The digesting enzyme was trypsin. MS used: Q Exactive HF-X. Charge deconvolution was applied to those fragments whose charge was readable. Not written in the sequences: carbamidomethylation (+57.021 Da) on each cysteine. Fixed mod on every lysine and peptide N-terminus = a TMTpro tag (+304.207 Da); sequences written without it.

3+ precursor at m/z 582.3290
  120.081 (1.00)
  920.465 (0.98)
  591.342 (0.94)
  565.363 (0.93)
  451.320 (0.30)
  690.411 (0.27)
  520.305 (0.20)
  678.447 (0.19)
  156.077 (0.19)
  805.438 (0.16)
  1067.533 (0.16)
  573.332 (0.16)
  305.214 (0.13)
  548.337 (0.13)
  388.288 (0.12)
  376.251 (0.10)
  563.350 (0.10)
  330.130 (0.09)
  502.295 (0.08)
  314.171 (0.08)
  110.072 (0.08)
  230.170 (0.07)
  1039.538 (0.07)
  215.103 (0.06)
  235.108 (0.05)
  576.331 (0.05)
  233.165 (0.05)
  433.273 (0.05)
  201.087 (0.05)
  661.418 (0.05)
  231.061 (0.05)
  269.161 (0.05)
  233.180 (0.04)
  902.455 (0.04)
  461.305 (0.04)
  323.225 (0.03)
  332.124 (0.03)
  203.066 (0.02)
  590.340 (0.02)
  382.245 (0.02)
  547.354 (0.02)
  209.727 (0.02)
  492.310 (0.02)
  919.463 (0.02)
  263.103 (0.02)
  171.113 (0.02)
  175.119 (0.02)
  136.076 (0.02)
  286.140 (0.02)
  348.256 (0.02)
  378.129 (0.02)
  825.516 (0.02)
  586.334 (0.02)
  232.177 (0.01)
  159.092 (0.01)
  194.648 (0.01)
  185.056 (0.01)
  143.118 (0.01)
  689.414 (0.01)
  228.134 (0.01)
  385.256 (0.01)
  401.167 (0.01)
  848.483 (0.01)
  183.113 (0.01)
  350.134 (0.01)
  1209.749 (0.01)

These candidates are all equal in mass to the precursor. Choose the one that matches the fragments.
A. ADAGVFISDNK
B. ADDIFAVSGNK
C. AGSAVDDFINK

C
Matches (b and y ions) = 3 for A, 3 for B and 12 for C.

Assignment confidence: confident
Annotation: imm(F) 120.081, internal-AV-CO 143.118, internal-AV 171.113, internal-DD-CO 203.066, internal-VD 215.103, internal-IN 228.134, internal-DD 231.061, internal-DF-CO 235.108, internal-DF 263.103, internal-AVD 286.140, intact tag 305.214, internal-VDD 330.130, a1 348.256, b1 376.251, internal-DDF 378.129, internal-AVDD 401.167, b2 433.273, y1 451.320, a3 492.310, b3-H2O 502.295, b3 520.305, y2-H2O 547.354, y2-NH3 548.337, a4 563.350, y2 565.363, b4-H2O 573.332, p-H2O+++ 576.331, b4 591.342, y3-NH3 661.418, y3 678.447, b5 690.411, b6 805.438, y4 825.516, b7-H2O 902.455, b7 920.465, a8 1039.538, b8 1067.533